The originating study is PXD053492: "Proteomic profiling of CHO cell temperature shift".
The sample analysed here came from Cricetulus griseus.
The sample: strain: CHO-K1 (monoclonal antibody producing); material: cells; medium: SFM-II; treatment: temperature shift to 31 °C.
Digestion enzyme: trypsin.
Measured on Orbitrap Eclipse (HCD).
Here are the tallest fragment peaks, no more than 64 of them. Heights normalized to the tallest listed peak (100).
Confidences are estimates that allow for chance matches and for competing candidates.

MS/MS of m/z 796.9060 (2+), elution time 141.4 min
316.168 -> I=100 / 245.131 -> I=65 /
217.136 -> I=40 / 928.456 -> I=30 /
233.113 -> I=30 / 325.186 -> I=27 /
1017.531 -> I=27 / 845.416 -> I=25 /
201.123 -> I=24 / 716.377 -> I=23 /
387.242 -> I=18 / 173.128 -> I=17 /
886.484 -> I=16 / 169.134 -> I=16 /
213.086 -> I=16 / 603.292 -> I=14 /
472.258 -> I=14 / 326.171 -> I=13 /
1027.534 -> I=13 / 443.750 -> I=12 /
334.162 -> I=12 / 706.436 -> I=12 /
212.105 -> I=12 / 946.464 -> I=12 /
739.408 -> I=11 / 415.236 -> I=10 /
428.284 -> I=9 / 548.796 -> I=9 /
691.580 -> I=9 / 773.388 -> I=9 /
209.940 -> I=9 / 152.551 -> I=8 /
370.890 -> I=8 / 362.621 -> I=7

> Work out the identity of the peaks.
233.113 = y2, 334.162 = y3, 245.131 = b2, 316.168 = b3, 415.236 = b4, 886.484 = b8, 1017.531 = b9, 217.136 = a2, 387.242 = a4, 173.128 = int. TV-CO, 201.123 = int. TV, 325.186 = int. PNL, 472.258 = int. PNLF, 603.292 = int. PNLFM, 716.377 = int. PNLFML

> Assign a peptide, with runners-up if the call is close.
1) LMAVPNLFMLETVD (prob. 99%)

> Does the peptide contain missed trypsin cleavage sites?
Zero.

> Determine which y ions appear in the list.
y2 and y3.